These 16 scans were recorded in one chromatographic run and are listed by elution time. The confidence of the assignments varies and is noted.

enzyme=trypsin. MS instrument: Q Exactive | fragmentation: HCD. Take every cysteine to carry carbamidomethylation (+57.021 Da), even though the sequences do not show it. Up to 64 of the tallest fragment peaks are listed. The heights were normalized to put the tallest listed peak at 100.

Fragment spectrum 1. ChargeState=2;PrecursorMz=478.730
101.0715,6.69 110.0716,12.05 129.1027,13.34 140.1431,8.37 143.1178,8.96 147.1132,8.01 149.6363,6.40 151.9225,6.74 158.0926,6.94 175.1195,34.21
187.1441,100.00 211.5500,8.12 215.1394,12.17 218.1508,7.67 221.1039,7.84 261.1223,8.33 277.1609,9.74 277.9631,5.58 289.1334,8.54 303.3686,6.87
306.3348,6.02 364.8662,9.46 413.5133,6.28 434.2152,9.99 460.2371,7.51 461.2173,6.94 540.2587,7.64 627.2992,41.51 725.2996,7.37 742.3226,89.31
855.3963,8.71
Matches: {"TLDSNNHR": "fairly high, 90%"}
Peaks accounted for:
m/z 187.14: a2
m/z 742.32: y6
m/z 627.30: y5
m/z 175.12: y1
m/z 215.14: b2
m/z 110.07: Imm-H
m/z 855.40: y7
m/z 540.26: y4
m/z 725.30: y6-NH3
m/z 158.09: y1-NH3

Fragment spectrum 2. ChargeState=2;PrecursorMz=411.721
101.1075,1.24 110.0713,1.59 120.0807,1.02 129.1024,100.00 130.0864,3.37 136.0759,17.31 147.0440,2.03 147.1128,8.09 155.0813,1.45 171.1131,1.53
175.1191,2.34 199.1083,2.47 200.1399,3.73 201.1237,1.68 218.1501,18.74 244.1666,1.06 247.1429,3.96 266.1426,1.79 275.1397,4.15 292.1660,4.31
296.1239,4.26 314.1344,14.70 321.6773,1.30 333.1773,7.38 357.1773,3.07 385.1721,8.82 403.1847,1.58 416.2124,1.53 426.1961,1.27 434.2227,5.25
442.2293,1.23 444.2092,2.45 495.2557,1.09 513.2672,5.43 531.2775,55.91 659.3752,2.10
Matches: {"YKPTDAK": "high, 98%"}
Peaks accounted for:
m/z 129.10: y1-H2O
m/z 531.28: y5
m/z 218.15: y2
m/z 136.08: Imm-Y
m/z 314.13: internal-PTD
m/z 385.17: internal-PTDA
m/z 147.11: y1
m/z 333.18: y3
m/z 513.27: y5-H2O
m/z 434.22: y4
m/z 292.17: b2
m/z 296.12: internal-PTD-H2O
m/z 275.14: b2-NH3
m/z 200.14: y2-H2O
m/z 130.09: y1-NH3
m/z 199.11: internal-PT
m/z 659.38: y6
m/z 266.14: y5^2
m/z 201.12: y2-NH3
m/z 171.11: internal-PT-CO
m/z 416.21: y4-H2O
m/z 321.68: y6-NH3^2
m/z 101.11: Imm-K
m/z 442.23: internal-KPTD

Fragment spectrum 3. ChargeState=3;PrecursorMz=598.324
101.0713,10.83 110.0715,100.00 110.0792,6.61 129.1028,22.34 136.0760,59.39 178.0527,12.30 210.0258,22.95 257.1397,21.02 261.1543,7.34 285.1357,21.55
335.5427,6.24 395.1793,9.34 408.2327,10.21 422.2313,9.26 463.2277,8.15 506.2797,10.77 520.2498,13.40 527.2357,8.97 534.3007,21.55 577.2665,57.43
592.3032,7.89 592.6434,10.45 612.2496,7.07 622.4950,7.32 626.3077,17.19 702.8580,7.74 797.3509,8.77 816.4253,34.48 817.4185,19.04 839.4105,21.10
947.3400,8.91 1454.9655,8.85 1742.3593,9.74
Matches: not identified

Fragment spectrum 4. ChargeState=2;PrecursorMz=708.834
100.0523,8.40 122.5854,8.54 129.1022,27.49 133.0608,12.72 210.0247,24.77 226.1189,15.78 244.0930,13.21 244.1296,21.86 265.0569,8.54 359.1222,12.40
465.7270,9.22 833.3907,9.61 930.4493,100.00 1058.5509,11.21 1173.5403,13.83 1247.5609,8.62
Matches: {"DQDKPTEEAVER": "fairly high, 90%"}
Peaks accounted for:
m/z 930.45: y8
m/z 244.13: internal-DK
m/z 244.09: b2
m/z 359.12: b3
m/z 1058.55: y9
m/z 833.39: y7
m/z 465.73: y8^2

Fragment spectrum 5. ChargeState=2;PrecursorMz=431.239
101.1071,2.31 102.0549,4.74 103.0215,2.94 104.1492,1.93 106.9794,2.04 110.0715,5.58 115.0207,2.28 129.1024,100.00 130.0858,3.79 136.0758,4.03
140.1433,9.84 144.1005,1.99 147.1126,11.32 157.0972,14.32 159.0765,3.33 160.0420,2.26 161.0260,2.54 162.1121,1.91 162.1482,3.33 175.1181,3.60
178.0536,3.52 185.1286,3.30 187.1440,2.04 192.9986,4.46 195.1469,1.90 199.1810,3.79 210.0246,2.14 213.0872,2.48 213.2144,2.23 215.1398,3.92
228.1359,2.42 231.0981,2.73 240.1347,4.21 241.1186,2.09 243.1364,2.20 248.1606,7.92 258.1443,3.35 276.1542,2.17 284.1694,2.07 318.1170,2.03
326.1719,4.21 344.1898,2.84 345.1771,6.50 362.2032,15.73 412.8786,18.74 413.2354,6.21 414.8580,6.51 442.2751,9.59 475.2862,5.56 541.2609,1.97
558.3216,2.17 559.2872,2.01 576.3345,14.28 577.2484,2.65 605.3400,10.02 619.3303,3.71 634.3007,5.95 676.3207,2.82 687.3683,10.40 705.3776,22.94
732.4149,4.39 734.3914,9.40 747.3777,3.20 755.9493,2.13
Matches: {"GVETINTK": "fairly high, 95%"}
Peaks accounted for:
m/z 129.10: a2
m/z 705.38: y6
m/z 362.20: y3
m/z 157.10: b2
m/z 576.33: y5
m/z 147.11: y1
m/z 687.37: y6-H2O
m/z 248.16: y2
m/z 345.18: y3-NH3
m/z 475.29: y4
m/z 102.05: Imm-E
m/z 215.14: internal-TI
m/z 130.09: y1-NH3
m/z 258.14: a3
m/z 344.19: y3-H2O
m/z 231.10: internal-ET
m/z 213.09: internal-ET-H2O
m/z 228.14: internal-IN
m/z 101.11: Imm-K
m/z 558.32: y5-H2O
m/z 187.14: internal-TI-CO

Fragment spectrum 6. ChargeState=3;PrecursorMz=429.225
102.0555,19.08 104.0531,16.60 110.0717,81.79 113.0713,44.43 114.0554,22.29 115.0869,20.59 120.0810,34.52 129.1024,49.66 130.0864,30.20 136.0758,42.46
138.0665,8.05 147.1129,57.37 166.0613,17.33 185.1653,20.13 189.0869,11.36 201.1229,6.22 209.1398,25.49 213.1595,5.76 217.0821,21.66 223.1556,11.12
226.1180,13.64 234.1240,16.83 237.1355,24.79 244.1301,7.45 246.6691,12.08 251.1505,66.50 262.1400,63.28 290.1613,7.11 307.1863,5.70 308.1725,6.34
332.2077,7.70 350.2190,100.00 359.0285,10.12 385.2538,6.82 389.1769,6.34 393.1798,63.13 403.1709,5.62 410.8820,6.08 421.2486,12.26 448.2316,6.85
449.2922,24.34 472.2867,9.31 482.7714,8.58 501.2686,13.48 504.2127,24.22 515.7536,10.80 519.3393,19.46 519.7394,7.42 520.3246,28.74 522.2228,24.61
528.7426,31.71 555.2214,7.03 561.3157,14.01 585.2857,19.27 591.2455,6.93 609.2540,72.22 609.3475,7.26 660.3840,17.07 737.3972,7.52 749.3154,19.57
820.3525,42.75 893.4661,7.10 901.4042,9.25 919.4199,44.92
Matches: {"GTYAGVQHSPLR": "very low, 35%", "something unlisted": "medium, 65%"}
Peaks accounted for:
m/z 110.07: Imm-H
m/z 393.18: b4
m/z 136.08: Imm-Y
m/z 472.29: y4
m/z 901.40: b9
m/z 482.77: y9^2
m/z 737.40: y6
m/z 609.35: y5
m/z 385.25: y3

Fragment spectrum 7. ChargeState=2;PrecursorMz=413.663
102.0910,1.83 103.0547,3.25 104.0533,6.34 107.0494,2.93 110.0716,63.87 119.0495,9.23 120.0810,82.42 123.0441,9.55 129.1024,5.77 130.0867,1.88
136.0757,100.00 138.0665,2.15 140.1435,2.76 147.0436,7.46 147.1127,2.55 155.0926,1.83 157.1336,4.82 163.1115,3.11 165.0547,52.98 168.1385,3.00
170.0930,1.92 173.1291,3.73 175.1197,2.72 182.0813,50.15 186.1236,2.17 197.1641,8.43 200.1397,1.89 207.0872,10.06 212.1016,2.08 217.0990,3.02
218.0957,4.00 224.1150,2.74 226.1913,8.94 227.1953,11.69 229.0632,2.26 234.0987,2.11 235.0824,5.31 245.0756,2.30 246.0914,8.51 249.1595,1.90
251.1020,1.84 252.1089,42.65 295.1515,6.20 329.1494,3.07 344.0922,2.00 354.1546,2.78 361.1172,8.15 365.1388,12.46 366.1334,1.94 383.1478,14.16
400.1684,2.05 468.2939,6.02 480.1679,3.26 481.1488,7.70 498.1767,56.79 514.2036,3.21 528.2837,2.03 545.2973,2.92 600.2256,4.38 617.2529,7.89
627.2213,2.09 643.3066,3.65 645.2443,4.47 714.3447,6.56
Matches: none found

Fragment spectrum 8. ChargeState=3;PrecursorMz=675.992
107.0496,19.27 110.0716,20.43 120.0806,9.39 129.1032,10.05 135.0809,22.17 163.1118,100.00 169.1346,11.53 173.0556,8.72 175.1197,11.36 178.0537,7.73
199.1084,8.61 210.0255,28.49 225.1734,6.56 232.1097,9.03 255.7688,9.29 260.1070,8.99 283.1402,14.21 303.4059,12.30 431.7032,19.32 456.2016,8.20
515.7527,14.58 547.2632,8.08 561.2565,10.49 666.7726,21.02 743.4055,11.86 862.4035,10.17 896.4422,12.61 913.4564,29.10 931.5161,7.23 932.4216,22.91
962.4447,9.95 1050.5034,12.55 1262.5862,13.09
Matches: no reliable match

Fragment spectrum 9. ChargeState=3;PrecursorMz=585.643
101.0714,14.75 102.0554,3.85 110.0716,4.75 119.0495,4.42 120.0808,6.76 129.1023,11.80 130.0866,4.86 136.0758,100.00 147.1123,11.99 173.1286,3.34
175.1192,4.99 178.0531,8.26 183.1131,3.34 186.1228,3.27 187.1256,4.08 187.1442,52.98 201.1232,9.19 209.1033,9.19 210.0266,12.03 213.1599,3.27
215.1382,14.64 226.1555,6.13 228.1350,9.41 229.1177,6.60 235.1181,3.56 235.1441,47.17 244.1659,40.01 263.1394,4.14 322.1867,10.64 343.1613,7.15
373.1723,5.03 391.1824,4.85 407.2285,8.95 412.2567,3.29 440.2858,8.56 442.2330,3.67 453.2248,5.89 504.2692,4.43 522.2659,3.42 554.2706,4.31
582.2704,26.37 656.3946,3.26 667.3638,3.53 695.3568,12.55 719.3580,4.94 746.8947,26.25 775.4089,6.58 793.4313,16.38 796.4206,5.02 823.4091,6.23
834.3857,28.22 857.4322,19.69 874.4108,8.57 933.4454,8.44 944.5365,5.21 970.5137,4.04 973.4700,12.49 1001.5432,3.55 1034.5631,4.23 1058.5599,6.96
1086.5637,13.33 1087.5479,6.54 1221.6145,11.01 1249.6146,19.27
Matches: unidentified

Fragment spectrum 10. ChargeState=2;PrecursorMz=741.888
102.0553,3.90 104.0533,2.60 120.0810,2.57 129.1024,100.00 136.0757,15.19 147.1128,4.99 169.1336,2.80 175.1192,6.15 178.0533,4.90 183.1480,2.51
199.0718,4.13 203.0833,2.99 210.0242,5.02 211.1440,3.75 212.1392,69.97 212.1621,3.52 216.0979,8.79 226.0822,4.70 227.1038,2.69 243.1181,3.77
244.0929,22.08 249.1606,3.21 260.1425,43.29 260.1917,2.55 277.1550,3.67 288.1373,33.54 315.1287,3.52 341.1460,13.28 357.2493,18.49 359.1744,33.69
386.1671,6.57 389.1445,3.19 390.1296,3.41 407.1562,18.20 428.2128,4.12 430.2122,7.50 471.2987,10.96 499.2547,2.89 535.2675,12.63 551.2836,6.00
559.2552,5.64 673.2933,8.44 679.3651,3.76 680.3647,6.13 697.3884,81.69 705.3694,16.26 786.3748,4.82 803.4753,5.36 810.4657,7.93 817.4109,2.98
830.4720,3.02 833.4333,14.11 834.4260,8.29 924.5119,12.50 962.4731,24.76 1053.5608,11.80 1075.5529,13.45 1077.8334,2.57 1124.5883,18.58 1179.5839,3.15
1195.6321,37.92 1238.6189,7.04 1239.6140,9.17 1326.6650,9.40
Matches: unassigned

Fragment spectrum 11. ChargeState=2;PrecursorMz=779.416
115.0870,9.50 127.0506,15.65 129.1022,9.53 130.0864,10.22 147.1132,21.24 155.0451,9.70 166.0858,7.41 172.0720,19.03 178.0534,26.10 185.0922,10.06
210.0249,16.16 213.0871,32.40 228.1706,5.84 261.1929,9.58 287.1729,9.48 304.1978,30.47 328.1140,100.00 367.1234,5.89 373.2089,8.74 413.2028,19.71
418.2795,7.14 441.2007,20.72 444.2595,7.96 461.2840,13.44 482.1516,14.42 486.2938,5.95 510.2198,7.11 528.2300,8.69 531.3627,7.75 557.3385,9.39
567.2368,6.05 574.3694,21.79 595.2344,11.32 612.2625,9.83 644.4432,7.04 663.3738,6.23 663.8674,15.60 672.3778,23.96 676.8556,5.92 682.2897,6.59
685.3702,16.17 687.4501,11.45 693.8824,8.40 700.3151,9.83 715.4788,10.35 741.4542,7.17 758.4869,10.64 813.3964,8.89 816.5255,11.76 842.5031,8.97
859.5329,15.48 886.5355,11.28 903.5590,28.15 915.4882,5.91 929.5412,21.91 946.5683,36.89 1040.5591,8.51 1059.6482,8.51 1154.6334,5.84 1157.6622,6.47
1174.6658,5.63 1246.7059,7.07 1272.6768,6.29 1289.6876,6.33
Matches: unknown

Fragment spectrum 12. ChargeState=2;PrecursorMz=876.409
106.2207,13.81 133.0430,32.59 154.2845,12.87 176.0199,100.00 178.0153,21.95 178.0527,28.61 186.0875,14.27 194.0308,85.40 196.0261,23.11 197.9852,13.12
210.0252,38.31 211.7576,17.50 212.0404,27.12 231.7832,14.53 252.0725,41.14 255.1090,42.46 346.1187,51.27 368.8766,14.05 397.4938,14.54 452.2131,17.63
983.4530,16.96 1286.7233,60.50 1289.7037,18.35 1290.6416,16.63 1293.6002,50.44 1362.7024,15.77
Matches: {"NACLPNVDYEMVAQK": "medium, 80%", "something unlisted": "very low, 20%"}
Peaks accounted for:
m/z 346.12: b3
m/z 1293.60: y11
m/z 133.04: Imm-C(cam)
m/z 983.45: y8
m/z 186.09: b2

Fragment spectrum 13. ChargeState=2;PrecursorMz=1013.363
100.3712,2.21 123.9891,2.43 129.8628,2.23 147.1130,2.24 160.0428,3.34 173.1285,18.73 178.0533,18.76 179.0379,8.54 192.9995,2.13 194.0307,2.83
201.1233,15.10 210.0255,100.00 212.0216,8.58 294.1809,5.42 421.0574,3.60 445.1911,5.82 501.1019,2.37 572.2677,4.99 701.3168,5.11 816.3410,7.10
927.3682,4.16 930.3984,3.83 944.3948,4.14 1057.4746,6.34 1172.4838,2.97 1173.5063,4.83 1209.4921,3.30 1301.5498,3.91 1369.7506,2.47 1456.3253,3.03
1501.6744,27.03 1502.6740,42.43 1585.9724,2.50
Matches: no reliable match

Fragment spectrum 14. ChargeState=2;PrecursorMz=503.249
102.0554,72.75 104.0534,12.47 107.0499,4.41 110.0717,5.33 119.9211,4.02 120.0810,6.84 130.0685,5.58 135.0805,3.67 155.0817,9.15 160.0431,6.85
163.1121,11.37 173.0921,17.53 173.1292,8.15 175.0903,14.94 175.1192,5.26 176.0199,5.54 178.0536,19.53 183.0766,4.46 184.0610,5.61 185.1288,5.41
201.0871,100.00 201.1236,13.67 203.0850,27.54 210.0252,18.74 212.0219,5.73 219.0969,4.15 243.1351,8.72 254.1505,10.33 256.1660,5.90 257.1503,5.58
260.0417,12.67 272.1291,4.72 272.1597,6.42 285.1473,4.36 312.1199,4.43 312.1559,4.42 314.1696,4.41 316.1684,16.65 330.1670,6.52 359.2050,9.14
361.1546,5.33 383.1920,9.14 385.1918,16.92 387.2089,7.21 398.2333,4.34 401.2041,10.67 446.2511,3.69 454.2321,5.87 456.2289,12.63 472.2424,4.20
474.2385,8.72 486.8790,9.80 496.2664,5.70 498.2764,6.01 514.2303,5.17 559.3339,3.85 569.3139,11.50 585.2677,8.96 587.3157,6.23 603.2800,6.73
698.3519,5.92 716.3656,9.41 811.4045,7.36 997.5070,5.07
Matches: {"MAIASLEAEA": "fairly high, 95%"}
Peaks accounted for:
m/z 201.09: y2-H2O
m/z 102.06: Imm-E
m/z 203.09: b2
m/z 316.17: b3
m/z 175.09: a2
m/z 456.23: b5-H2O
m/z 104.05: Imm-M
m/z 569.31: b6-H2O
m/z 401.20: internal-ASLE
m/z 254.15: internal-IAS-H2O
m/z 716.37: b7
m/z 474.24: b5
m/z 387.21: b4
m/z 330.17: internal-SLE
m/z 272.16: internal-IAS
m/z 587.32: b6
m/z 698.35: b7-H2O
m/z 256.17: internal-AIA
m/z 272.13: y3-H2O
m/z 312.16: internal-SLE-H2O
m/z 314.17: internal-LEA
m/z 219.10: y2

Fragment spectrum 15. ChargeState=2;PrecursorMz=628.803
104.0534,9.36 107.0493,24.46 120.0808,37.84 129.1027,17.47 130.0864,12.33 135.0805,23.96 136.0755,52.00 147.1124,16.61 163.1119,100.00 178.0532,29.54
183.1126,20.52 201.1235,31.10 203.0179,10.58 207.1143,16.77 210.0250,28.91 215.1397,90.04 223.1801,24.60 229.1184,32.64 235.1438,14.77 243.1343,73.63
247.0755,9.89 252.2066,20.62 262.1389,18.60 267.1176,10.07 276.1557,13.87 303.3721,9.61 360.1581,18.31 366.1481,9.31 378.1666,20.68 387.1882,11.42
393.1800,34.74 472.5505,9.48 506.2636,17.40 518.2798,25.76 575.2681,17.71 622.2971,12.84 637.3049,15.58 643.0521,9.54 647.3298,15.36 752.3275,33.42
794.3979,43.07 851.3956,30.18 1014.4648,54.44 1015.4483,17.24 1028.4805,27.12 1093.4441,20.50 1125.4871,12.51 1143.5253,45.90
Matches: {"IEYVDMLMDK": "fairly high, 90%"}
Peaks accounted for:
m/z 215.14: a2
m/z 243.13: b2
m/z 1014.46: y8
m/z 136.08: Imm-Y
m/z 393.18: y3
m/z 752.33: y6
m/z 851.40: y7
m/z 378.17: internal-YVD
m/z 262.14: y2
m/z 360.16: internal-DML
m/z 129.10: y1-H2O
m/z 506.26: y4
m/z 147.11: y1
m/z 637.30: y5
m/z 1125.49: y9-H2O
m/z 130.09: y1-NH3
m/z 247.08: internal-DM
m/z 104.05: Imm-M

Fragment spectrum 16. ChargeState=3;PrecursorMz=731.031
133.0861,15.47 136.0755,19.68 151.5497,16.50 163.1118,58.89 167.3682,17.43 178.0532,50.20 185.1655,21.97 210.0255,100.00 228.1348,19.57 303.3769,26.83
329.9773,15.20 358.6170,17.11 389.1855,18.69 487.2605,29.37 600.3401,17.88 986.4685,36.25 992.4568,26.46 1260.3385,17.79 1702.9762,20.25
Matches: no reliable match